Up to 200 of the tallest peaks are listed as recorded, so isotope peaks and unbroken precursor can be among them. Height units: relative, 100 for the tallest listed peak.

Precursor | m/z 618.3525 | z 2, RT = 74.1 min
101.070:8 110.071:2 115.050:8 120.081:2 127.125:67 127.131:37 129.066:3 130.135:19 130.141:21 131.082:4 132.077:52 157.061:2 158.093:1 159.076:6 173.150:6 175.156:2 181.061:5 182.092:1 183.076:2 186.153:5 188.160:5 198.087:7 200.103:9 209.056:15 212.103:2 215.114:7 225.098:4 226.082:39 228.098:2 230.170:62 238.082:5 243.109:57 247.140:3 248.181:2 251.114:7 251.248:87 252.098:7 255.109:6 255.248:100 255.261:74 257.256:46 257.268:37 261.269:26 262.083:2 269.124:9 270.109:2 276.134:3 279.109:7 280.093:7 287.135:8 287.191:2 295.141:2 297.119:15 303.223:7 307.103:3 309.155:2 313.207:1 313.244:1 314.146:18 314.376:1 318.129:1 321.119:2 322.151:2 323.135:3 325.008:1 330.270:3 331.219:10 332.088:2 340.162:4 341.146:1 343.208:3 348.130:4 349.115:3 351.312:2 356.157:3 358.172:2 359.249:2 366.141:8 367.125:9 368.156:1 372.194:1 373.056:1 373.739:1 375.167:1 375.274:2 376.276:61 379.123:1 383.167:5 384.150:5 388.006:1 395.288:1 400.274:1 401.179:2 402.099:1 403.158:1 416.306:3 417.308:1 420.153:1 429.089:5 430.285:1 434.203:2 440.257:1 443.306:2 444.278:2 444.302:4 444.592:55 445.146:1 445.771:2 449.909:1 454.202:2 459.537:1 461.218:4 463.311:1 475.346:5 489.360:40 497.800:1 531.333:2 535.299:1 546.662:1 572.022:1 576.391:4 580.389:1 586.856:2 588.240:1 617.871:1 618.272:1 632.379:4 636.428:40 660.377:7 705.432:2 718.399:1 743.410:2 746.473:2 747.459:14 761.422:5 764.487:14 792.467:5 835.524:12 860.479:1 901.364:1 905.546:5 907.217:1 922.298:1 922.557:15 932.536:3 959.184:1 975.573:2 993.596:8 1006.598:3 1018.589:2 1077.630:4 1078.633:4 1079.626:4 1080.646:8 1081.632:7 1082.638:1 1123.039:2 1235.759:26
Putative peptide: NQASAQFLK[TMT6plex] (confidence 99%)
PTMs: a TMT 6/10/11-plex tag on K9; Formula: C52[13C]4H91N14[15N]O16; Precursor error: +2.6 ppm; Explained intensity: 41%; Bonds covered: 7 of 8; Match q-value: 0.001; Taxon: Cyprinodon variegatus
Fragment matches: y1 at 376.276, y2 at 489.360, y3 at 636.428, y4 at 764.487, y5 at 835.524, y6 at 922.557, y7 at 993.596, b2 at 243.109, b3 at 314.146, b4 at 401.179, y1-17 at 359.249, y4-18 at 746.473, y4-17 at 747.459, b2-18 at 225.098, b2-17 at 226.082, b3-17 at 297.119, b4-18 at 383.167, b4-17 at 384.150, b5-18 at 454.202, a2 at 215.114, internal-QAS-18 at 269.124, internal-QAS at 287.135, internal-QASA at 358.172, internal-SAQF at 434.203, Imm-Q at 101.070, Imm-F at 120.081, tag ion at 230.170, tag reporter at 127.125, tag reporter at 127.131, tag reporter at 130.135, tag reporter at 130.141

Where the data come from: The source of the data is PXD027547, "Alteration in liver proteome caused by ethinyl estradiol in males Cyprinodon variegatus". The biological source of the sample is Cyprinodon variegatus. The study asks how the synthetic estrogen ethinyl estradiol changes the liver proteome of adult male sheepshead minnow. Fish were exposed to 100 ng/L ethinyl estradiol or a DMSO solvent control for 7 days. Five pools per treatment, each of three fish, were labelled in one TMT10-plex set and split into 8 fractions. The sample: run type: fraction series; material: liver; sex: male; TMT mix: 5 ethinyl estradiol 100 ng/L pools and 5 solvent control (DMSO) pools; time: 7 days exposure. The proteins were cleaved with trypsin. Acquisition instrument: LTQ Orbitrap Elite.